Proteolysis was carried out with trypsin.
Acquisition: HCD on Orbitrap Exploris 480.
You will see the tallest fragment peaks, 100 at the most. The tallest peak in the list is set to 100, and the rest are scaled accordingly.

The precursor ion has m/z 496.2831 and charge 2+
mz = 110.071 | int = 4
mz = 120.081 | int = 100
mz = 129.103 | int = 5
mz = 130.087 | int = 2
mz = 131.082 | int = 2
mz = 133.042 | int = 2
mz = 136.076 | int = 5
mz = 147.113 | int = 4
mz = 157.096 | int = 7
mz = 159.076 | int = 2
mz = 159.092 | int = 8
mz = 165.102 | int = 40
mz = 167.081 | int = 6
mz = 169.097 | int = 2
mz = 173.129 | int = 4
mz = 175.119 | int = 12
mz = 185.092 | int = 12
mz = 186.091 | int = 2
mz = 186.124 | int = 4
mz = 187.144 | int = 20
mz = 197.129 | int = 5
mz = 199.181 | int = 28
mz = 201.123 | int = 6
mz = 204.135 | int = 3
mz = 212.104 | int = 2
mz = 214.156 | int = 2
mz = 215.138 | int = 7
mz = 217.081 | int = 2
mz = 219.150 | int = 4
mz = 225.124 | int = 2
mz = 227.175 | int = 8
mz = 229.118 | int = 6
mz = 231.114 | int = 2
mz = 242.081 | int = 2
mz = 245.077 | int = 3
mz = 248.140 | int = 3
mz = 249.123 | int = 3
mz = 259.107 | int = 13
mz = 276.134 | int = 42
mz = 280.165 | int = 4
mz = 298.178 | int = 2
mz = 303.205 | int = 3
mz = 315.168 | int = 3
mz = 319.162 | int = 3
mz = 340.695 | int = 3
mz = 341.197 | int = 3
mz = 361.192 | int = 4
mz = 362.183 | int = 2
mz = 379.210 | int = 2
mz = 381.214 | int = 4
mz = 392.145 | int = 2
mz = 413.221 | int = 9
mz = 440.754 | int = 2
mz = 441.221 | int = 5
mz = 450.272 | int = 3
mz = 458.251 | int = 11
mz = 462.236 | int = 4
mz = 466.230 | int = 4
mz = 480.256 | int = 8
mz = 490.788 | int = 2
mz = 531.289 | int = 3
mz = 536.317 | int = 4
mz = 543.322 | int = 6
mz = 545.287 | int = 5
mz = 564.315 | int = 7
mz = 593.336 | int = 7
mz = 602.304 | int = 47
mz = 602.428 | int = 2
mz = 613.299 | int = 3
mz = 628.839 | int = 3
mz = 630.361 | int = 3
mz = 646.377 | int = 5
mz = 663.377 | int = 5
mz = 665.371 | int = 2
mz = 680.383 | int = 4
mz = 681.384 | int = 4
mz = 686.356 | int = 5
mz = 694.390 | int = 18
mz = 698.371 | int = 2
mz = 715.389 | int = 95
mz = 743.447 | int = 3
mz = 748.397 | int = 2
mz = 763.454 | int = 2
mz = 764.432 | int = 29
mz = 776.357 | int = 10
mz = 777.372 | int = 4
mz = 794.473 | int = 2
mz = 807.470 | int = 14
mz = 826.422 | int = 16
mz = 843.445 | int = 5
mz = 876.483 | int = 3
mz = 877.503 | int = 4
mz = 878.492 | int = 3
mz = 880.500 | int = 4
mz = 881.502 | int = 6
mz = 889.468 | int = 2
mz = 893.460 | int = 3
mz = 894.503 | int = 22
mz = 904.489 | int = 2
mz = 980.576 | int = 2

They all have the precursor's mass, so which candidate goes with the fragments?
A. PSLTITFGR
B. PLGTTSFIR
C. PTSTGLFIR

The answer is PSLTITFGR, option A. The number of matched b and y ions is 9 for A, 2 for B and 2 for C.

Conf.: 99%
Annotation: 120.081: immonium F, 894.503: y8, 694.390: y6, 807.470: y7, 175.119: y1, 185.092: b2, 480.256: y4, 593.336: y5, 157.096: a2, 167.081: b2-H2O, 381.214: b4-H2O, 280.165: b3-H2O, 876.483: y8-H2O, 298.178: b3, 362.183: y3-NH3, 379.210: y3